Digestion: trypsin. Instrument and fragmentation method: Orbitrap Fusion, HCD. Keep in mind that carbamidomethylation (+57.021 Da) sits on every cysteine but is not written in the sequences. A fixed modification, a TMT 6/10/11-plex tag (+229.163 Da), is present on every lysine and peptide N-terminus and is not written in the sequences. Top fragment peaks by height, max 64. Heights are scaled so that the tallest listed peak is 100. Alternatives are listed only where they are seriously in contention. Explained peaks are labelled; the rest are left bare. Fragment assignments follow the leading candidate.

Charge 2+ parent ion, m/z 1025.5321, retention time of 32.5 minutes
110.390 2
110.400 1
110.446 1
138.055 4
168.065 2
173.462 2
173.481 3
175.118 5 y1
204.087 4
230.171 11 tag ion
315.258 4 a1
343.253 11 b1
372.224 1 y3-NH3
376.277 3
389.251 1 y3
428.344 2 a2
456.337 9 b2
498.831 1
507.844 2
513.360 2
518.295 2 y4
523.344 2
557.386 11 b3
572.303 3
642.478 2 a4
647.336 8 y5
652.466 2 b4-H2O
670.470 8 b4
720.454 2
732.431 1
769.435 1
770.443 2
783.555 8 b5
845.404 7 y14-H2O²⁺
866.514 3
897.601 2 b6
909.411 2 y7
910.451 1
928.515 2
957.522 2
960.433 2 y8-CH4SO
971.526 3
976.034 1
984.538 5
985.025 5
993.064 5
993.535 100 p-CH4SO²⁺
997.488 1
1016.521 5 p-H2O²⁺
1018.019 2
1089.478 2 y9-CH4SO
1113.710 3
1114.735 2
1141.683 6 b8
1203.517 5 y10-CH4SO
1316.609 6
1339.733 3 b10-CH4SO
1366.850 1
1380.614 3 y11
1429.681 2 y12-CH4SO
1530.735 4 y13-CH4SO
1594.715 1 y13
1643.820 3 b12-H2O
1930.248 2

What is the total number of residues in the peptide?
15 residues.

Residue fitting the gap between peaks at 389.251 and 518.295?
The difference is 129.044, which corresponds to glutamate (E), residue mass 129.043.

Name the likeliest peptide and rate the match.
  LLTILNEDM[Oxidation]DEETLR (prob. 0.99)

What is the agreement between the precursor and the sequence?
Error -0.3 ppm vs. calculated m/z 1025.5324.